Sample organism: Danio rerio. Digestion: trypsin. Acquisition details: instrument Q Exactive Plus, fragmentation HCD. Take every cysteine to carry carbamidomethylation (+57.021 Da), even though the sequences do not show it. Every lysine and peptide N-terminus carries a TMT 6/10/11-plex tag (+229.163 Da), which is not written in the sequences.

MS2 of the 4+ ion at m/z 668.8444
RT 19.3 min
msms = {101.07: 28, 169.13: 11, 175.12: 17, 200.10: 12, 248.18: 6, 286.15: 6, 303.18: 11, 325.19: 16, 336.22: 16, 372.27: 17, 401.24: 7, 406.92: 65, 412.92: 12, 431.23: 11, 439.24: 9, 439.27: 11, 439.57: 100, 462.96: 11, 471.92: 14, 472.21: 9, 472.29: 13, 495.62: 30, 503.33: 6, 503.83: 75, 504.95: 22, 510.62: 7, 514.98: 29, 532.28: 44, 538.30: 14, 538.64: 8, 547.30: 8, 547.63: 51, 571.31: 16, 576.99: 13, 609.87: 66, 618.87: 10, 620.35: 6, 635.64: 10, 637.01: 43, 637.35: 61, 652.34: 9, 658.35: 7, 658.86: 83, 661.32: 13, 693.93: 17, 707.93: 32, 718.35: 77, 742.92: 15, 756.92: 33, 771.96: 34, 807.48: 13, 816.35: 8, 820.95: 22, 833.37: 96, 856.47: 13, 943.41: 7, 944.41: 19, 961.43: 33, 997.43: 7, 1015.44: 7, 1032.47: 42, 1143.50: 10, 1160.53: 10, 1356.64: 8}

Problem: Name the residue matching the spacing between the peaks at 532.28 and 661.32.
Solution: Gap of 129.04 observed, consistent with residue mass 129.04 for glutamate (E).

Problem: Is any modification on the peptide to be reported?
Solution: Yes. Modification entry: phosphorylation on S5.

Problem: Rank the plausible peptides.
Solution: RKPPS[Phospho]PDPVQAQDGETQQR [0.99]

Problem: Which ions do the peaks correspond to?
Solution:
  439.57 b7^3
  833.37 y7
  658.86 b7^2
  718.35 y6
  503.83 b5-H3PO4^2
  609.87 b7-H3PO4^2
  547.63 b10^3
  532.28 y4
  1032.47 y9
  771.96 b10-H3PO4^2
  756.92 b9^2
  961.43 y8
  707.93 b9-H3PO4^2
  101.07 Q immonium
  820.95 b10^2
  504.95 b9^3
  944.41 y8-NH3
  175.12 y1
  372.27 b2^2
  571.31 b11^3
  325.19 internal-PVQ
  471.92 b8^3
  856.47 b11^2
  661.32 y5
  807.48 b11-H3PO4^2
  200.10 internal-QA
  431.23 y3
  303.18 y2
  1160.53 y10
  1143.50 y10-NH3
  472.21 y8-H2O^2
  652.34 b13^3
  1356.64 y12
  1015.44 y9-NH3
  943.41 y8-H2O
  286.15 y2-NH3

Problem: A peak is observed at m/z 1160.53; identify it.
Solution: Assignment for m/z 1160.53: y10, i.e. the last 10 residues (QAQDGETQQR), charge 1+.

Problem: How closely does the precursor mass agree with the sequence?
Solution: Expected m/z 668.8444; deviation 0.0 ppm.

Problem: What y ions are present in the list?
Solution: y1, y2, y3, y4, y5, y6, y7, y8, y9, y10 and y12.